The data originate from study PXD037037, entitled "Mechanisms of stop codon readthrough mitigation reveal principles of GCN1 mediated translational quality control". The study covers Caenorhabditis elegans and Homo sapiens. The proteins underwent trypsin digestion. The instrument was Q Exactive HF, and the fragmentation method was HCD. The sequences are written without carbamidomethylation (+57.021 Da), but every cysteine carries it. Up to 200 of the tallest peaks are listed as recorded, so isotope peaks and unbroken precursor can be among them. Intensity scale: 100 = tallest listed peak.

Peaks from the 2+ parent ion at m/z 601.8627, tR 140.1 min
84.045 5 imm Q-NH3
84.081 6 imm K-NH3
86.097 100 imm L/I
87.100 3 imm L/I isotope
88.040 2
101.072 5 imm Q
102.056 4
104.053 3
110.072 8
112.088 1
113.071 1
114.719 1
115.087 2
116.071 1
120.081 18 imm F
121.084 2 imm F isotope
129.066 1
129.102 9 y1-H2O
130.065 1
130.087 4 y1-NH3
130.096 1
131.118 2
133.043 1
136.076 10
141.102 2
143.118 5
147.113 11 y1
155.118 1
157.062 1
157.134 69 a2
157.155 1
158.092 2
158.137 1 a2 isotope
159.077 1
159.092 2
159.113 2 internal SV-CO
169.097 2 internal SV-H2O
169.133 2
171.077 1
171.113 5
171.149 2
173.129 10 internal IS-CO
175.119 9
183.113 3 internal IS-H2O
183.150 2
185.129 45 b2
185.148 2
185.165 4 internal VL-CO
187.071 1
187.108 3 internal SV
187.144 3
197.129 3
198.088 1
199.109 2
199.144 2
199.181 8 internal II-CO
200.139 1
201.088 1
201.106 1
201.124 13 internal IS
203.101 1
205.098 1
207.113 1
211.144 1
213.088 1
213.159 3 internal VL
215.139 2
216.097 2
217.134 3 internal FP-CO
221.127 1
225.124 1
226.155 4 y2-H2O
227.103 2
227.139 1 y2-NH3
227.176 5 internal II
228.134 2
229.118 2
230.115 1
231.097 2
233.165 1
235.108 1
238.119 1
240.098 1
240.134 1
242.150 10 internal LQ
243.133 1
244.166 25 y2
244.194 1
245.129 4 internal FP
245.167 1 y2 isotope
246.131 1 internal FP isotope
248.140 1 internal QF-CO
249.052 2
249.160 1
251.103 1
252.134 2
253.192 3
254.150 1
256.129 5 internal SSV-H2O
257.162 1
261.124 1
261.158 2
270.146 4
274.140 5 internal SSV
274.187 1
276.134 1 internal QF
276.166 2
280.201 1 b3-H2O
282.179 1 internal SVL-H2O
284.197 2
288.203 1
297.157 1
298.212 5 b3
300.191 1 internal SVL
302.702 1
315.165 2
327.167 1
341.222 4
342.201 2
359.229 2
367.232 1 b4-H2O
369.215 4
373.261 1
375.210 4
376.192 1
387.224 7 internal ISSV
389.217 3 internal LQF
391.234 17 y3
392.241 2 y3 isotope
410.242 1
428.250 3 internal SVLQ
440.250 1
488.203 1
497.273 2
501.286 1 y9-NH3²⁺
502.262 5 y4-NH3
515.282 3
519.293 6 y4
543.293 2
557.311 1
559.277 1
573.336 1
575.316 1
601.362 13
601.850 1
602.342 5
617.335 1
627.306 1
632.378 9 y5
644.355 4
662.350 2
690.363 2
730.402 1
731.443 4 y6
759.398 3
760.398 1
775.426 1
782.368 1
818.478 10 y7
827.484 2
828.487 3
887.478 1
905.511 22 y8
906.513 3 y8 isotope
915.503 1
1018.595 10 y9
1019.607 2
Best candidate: AIISSVLQFPK
Estimated probability: 0.99
Elemental formula: C57H95N13O15 | Theoretical neutral mass: 1201.7071 Da | Error: +3.1 ppm | Cleavages seen: 9 of 10 | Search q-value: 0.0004 | Source protein: Neuroblastoma-amplified sequence (smgl-1, P90841) | Residues: 1482-1492 | Taxon: Caenorhabditis elegans | Order not shown by the fragments: A1-I2